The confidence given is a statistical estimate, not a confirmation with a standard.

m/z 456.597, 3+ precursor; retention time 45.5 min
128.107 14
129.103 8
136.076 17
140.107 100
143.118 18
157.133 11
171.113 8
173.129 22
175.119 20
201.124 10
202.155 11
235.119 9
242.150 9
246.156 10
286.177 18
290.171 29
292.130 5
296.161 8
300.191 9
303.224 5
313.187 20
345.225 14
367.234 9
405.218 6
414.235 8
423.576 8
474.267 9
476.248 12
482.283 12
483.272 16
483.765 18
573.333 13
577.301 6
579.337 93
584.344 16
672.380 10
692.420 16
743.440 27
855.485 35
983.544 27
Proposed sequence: VTK[Propionyl]QYLPHVAR
Assignment confidence: high, 90%
Modified residues: propionylation on K3
Share of listed intensity explained: 62%
Backbone bonds with an ion: 10 of 10
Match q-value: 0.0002
Protein: Surfeit locus protein 4 (SURF4, O15260)
Protein positions: 20-30
Protein's organism: Homo sapiens
Order not shown by the fragments: none
Peak assignments: y1 (175.119) | y2 (246.156) | y3 (345.225) | y4 (482.283) | y5 (579.337) | y5++ (290.171) | y6 (692.420) | y7 (855.485) | y8 (983.544) | y10+++ (423.576) | b2 (201.124) | y8-NH3++ (483.765) | b3-H2O (367.234) | a2 (173.129) | int(VA-CO) (143.118) | int(VA) (171.113) | int(PH) (235.119) | int(TK[Propionyl]) (286.177) | int(QY) (292.130) | int(K[Propionyl]Q) (313.187) | int(TK[Propionyl]Q) (414.235) | int(K[Propionyl]QY) (476.248) | int(TK[Propionyl]QY) (577.301) | imm. Y (136.076)

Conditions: Sample from Homo sapiens. Experimental condition: strain: U2OS; material: cells (histone gel bands from total extract). enzyme=trypsin. MS/MS on Q Exactive HF, fragmentation by HCD.